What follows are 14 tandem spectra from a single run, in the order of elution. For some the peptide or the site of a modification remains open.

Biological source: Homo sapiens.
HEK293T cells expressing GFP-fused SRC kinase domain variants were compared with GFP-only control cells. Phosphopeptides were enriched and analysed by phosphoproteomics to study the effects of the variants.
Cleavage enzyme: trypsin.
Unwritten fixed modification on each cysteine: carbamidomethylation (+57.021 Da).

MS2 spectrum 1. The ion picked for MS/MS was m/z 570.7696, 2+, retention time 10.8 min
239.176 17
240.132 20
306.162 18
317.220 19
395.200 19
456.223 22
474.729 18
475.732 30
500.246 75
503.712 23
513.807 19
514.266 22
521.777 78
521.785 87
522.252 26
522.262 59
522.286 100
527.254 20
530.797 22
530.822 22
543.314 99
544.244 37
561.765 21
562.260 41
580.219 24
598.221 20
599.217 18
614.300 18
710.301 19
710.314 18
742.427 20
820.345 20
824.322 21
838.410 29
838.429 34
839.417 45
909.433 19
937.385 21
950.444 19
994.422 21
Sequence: SSQKS[Phospho]PELGK
ID confidence: very strong, 99%
Not ruled out: none found
Mods: phosphorylation on S5
Theoretical neutral mass: 1139.5224 Da
Intensity explained: 43%
Protein's organism: Homo sapiens
Annotation:
m/z 317.220: y3
m/z 474.729: y8-H2O^2
m/z 500.246: b5-H3PO4
m/z 521.777: prec-H3PO4^2
m/z 527.254: y9^2
m/z 543.314: y5
m/z 561.765: prec-H2O^2
m/z 562.260: prec-NH3^2
m/z 580.219: b5-H2O
m/z 598.221: b5
m/z 710.314: y6
m/z 824.322: b7
m/z 838.410: y7
m/z 839.417: b8-H3PO4
m/z 994.422: b9

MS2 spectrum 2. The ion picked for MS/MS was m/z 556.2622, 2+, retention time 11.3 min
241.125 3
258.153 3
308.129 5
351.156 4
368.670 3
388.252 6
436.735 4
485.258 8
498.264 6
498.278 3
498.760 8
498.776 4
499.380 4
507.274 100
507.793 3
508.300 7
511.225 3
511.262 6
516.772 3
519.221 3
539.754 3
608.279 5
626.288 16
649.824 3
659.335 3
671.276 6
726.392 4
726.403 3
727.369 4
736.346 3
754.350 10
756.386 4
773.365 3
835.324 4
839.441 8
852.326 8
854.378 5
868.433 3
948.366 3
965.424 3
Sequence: TRPSS[Phospho]DQLK
ID confidence: weak, 60%
Not ruled out: TRPS[Phospho]SDQLK (very weak, 35%)
Protein's organism: Homo sapiens
Annotation under the best match:
m/z 241.125: b2-NH3
m/z 258.153: b2
m/z 388.252: y3
m/z 507.274: prec-H3PO4^2
m/z 511.262: b5-H3PO4
m/z 626.288: b6-H3PO4
m/z 659.335: y6-H3PO4
m/z 754.350: b7-H3PO4
m/z 756.386: y7-H3PO4
m/z 852.326: b7
m/z 854.378: y7
m/z 948.366: b8-NH3
m/z 965.424: b8

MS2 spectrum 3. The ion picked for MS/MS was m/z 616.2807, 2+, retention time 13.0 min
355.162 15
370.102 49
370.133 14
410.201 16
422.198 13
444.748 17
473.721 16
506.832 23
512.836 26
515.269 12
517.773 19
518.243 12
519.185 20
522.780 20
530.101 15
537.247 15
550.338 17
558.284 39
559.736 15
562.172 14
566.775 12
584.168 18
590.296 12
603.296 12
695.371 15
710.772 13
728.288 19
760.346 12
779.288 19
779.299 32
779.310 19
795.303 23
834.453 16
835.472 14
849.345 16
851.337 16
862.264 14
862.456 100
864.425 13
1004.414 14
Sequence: ARPQPSGPAPS[Phospho]S
ID confidence: moderate, 75%
Not ruled out: ARPQPSGPAPSS[Phospho] (very weak, 15%)
Protein's organism: Homo sapiens
Annotation under the best match:
m/z 370.102: y3
m/z 410.201: internal-PQPS
m/z 779.299: y8
m/z 834.453: a9
m/z 862.456: b9
m/z 1004.414: y10

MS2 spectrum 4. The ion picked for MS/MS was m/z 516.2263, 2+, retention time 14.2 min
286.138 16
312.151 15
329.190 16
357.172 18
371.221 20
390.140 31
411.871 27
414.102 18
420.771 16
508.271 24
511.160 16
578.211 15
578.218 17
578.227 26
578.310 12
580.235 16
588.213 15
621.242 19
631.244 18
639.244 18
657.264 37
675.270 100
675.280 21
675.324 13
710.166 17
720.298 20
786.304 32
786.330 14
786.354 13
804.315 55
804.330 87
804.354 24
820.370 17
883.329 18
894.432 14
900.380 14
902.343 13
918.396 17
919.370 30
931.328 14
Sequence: INEPSTY[Phospho]K
ID confidence: very strong, 98%
Not ruled out: none found
Mods: phosphorylation on Y7
Theoretical neutral mass: 1030.4372 Da
Intensity explained: 32%
Protein's organism: Homo sapiens
Annotation:
m/z 286.138: internal-PST
m/z 357.172: b3
m/z 390.140: y2
m/z 578.218: y4
m/z 657.264: y5-H2O
m/z 675.270: y5
m/z 786.304: y6-H2O
m/z 804.315: y6

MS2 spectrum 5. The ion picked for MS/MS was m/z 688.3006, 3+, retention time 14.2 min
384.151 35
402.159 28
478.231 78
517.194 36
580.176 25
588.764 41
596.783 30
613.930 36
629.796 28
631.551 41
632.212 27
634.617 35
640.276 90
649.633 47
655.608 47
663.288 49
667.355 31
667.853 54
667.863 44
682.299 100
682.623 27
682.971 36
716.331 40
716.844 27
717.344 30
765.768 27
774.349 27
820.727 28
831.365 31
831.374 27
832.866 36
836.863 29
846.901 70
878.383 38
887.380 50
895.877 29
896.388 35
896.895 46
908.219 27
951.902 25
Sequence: GSQEDDPAATQRPPS[Phospho]NGGAK
ID confidence: moderate, 80%
Not ruled out: GSQEDDPAAT[Phospho]QRPPSNGGAK (very weak, 10%)
Protein's organism: Homo sapiens
Annotation under the best match:
m/z 384.151: b4-H2O
m/z 402.159: b4
m/z 517.194: b5
m/z 596.783: y11^2
m/z 632.212: b6
m/z 640.276: y18^3
m/z 667.355: y14-H3PO4^2
m/z 667.863: y14-H3PO4^2 M+1
m/z 682.299: prec-H2O^3
m/z 682.623: prec-NH3^3
m/z 716.331: y14^2
m/z 831.365: y16^2
m/z 846.901: y17-H3PO4^2
m/z 887.380: y17-NH3^2
m/z 895.877: y17^2

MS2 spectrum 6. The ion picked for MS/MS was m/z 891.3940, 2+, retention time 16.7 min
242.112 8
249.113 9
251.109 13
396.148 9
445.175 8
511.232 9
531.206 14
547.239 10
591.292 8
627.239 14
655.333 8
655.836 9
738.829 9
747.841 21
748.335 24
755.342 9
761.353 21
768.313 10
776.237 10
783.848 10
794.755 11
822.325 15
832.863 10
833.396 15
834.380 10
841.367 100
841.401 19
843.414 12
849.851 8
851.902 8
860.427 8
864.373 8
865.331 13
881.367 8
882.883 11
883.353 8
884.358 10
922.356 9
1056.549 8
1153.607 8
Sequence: SEASSS[Phospho]PPVVTSSSHSR
ID confidence: moderate, 65%
Not ruled out: SEASS[Phospho]SPPVVTSSSHSR (very weak, 20%)
Protein's organism: Homo sapiens
Annotation under the best match:
m/z 531.206: b6-H3PO4
m/z 655.333: y13-H3PO4^2
m/z 655.836: y13-H3PO4^2 M+1
m/z 738.829: y14-H2O^2
m/z 747.841: y14^2
m/z 755.342: b16-H3PO4^2
m/z 761.353: y7
m/z 843.414: y8-NH3
m/z 860.427: y8
m/z 882.883: prec-NH3^2
m/z 922.356: b9
m/z 1056.549: y10
m/z 1153.607: y11

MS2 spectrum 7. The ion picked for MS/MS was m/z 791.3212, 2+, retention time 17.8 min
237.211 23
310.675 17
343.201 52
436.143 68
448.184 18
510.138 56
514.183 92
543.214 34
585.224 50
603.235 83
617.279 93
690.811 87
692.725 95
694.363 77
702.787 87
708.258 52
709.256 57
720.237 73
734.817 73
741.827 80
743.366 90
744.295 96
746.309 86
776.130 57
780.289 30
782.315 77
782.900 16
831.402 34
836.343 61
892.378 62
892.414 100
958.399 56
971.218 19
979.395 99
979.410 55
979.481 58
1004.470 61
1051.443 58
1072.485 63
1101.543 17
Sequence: EASEDASALGSSSY[Phospho]K
ID confidence: weak, 55%
Not ruled out: none found
Annotation:
m/z 514.183: b5-H2O
m/z 585.224: b6-H2O
m/z 603.235: b6
m/z 708.258: y6
m/z 782.315: prec-H2O^2
m/z 892.378: y8
m/z 979.410: y9

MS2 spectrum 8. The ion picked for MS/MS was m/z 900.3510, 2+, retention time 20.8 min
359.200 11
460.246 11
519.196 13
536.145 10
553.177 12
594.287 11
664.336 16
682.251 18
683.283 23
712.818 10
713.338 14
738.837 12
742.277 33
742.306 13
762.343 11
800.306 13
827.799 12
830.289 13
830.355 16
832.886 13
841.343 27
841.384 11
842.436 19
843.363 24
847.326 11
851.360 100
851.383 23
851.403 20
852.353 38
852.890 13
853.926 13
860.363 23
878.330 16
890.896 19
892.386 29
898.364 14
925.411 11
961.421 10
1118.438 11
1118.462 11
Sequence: TTRTS[Phospho]DVGGYYY[Phospho]EK
ID confidence: weak, 55%
Not ruled out: TTRTS[Phospho]DVGGYY[Phospho]YEK (very weak, 20%); TTRT[Phospho]SDVGGYYY[Phospho]EK (very weak, 5%)
Annotation under the best match:
m/z 359.200: b3
m/z 460.246: b4
m/z 536.145: internal-YY[Phospho]E
m/z 682.251: y4
m/z 742.277: b6
m/z 841.343: b7
m/z 851.360: prec-H3PO4^2
m/z 898.364: b8
m/z 1118.462: b10

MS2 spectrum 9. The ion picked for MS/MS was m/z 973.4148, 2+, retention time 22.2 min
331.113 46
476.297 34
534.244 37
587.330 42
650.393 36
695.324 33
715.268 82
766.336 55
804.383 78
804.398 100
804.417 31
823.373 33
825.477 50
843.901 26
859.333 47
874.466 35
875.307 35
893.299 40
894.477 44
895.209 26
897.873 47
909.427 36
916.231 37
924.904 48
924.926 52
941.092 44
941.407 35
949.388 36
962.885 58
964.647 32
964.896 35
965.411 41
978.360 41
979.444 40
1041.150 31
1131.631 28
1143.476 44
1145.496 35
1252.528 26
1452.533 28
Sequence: YRPYDGAAS[Phospho]AYAQNYR
ID confidence: weak, 45%
Not ruled out: YRPYDGAASAY[Phospho]AQNYR (very weak, 10%)
Annotation under the best match:
m/z 695.324: b5
m/z 823.373: b7
m/z 964.896: prec-NH3^2

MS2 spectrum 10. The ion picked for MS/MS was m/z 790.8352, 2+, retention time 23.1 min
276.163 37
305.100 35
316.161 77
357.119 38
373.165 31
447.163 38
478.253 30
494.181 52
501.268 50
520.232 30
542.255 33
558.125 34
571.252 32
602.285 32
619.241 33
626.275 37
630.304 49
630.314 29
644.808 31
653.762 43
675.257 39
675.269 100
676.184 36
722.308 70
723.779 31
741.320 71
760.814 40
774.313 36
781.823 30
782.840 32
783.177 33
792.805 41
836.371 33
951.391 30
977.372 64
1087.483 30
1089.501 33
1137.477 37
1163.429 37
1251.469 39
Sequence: HLY[Phospho]IGGDDEPQEK
ID confidence: strong, 90%
Not ruled out: none found
Mods: phosphorylation on Y3
Theoretical neutral mass: 1579.6556 Da
Intensity explained: 16%
Protein's organism: Homo sapiens
Annotation:
m/z 494.181: b3
m/z 501.268: y4
m/z 630.314: y5
m/z 722.308: y12^2
m/z 781.823: prec-H2O^2
m/z 1087.483: y10

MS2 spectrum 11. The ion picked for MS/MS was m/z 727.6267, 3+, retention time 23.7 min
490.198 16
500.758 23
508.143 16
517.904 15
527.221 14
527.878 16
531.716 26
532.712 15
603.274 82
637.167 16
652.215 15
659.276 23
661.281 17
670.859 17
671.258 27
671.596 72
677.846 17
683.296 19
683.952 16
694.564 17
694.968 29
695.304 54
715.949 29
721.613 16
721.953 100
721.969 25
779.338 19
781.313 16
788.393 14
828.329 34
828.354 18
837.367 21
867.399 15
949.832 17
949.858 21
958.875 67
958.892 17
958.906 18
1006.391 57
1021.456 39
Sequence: TYY[Phospho]ESVRT[Phospho]PGTYPEDSR
ID confidence: weak, 60%
Not ruled out: TYYES[Phospho]VRT[Phospho]PGTYPEDSR (very weak, 15%); TYY[Phospho]ES[Phospho]VRTPGTYPEDSR (very weak, 10%)
Protein's organism: Homo sapiens
Annotation under the best match:
m/z 490.198: b7^2
m/z 508.143: b3
m/z 531.716: b8-H3PO4^2
m/z 603.274: y5
m/z 659.276: b11-H3PO4^2
m/z 694.968: prec-H3PO4^3
m/z 695.304: prec-H3PO4^3 M+1
m/z 721.613: prec-H2O^3
m/z 721.953: prec-NH3^3
m/z 828.354: y14-H2O^2
m/z 837.367: y14^2
m/z 949.858: y15-H2O^2
m/z 958.875: y15^2
m/z 1021.456: y9

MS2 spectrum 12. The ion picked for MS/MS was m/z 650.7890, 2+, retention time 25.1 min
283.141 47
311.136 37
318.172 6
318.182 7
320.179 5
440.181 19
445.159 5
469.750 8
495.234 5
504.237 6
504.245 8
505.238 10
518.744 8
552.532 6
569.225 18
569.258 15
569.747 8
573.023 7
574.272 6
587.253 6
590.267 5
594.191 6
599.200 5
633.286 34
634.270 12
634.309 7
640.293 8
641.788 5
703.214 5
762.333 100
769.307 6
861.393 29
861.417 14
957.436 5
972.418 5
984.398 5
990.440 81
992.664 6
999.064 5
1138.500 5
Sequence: YFEVEEADGNK
ID confidence: very strong, 99%
Not ruled out: none found
Mods: none
Theoretical neutral mass: 1299.5619 Da
Intensity explained: 67%
Protein's organism: Homo sapiens
Annotation:
m/z 283.141: a2
m/z 311.136: b2
m/z 318.182: y3
m/z 440.181: b3
m/z 445.159: internal-EEAD
m/z 504.245: y5
m/z 569.258: y10^2
m/z 633.286: y6
m/z 641.788: prec-H2O^2
m/z 762.333: y7
m/z 861.393: y8
m/z 972.418: y9-H2O
m/z 990.440: y9

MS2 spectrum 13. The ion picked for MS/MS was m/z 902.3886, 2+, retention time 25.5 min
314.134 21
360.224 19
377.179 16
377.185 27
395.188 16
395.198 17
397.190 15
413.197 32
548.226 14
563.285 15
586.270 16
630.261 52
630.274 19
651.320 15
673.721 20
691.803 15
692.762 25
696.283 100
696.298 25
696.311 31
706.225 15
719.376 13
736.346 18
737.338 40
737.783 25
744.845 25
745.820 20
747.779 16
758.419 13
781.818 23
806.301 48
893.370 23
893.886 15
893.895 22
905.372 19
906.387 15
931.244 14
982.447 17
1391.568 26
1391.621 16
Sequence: EPSVPASCAVSATY[Phospho]ER
ID confidence: strong, 85%
Not ruled out: none found
Mods: phosphorylation on Y14
Theoretical neutral mass: 1802.7546 Da
Intensity explained: 36%
Protein's organism: Homo sapiens
Annotation:
m/z 314.134: b3
m/z 395.188: b4-H2O
m/z 413.197: b4
m/z 563.285: b6-H2O
m/z 696.283: y12^2
m/z 745.820: y13^2
m/z 806.301: y6
m/z 893.370: prec-H2O^2
m/z 893.886: prec-NH3^2
m/z 905.372: y7
m/z 1391.568: y12

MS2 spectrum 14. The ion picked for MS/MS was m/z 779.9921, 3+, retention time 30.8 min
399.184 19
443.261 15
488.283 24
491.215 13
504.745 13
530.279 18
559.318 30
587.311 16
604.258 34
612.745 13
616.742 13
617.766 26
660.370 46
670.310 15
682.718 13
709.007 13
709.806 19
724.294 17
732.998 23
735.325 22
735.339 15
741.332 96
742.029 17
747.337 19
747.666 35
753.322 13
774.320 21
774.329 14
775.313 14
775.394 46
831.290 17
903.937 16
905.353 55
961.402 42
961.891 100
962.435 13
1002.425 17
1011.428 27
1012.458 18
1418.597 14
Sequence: DTTVISHS[Phospho]PNTS[Phospho]YDTALEAR
ID confidence: very weak, 35%
Not ruled out: DTTVISHS[Phospho]PNTSY[Phospho]DTALEAR (very weak, 15%); DTTVISHS[Phospho]PNT[Phospho]SYDTALEAR (very weak, 15%)
Annotation under the best match:
m/z 399.184: b4-H2O
m/z 488.283: y4
m/z 530.279: b5
m/z 559.318: y5
m/z 660.370: y6
m/z 747.337: prec-H3PO4^3
m/z 747.666: prec-H3PO4^3 M+1
m/z 774.320: prec-NH3^3
m/z 775.394: y7
m/z 831.290: b14-NH3^2
m/z 961.402: y16^2
m/z 1002.425: y17-NH3^2
m/z 1012.458: y18-H3PO4^2